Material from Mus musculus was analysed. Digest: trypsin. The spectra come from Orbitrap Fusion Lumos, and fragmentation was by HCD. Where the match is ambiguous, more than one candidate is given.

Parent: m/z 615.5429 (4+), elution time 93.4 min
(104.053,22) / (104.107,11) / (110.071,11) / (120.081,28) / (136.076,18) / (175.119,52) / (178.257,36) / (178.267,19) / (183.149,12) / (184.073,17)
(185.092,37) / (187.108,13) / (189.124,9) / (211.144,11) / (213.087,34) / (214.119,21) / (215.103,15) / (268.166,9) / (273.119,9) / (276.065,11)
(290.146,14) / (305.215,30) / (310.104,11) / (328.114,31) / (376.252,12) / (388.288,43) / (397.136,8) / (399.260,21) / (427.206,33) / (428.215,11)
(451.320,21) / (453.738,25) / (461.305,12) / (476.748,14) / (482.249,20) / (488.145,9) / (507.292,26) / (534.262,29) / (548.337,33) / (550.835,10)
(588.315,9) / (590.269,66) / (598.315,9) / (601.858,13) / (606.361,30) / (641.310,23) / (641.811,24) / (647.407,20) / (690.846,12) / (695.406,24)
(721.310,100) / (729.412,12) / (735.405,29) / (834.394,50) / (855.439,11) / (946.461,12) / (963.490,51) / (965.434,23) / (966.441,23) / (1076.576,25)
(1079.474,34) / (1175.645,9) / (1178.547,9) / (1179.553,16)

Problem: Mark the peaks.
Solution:
m/z 721.310: y5+
m/z 590.269: y4+
m/z 175.119: y1+
m/z 834.394: y6+
m/z 185.092: a2+
m/z 1079.474: y8+
m/z 213.087: b2+
m/z 427.206: y3+
m/z 548.337: int K[TMTpro]D
m/z 328.114: b3+
m/z 305.215: tag ion
m/z 534.262: b6++
m/z 120.081: imm. F
m/z 695.406: int FK[TMTpro]D
m/z 641.811: b8++ M+1
m/z 966.441: y7+ M+1
m/z 965.434: y7+
m/z 641.310: b8++
m/z 104.053: imm. M
m/z 214.119: int VN
m/z 647.407: int K[TMTpro]DV
m/z 136.076: imm. Y
m/z 215.103: int DV
m/z 290.146: y2+
m/z 187.108: int DV-CO
m/z 690.846: b9++
m/z 310.104: b3-H2O+
m/z 110.071: imm. H
m/z 428.215: int DVVN
m/z 855.439: int DC[Carbamidomethyl]FK[TMTpro]
m/z 276.065: int DC[Carbamidomethyl]
m/z 488.145: b4+
m/z 273.119: y2-NH3+
m/z 1178.547: y9+

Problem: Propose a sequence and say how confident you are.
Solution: DPDC[Carbamidomethyl]FK[TMTpro]DVVNMLMYHDR
Match confidence: confident, 99%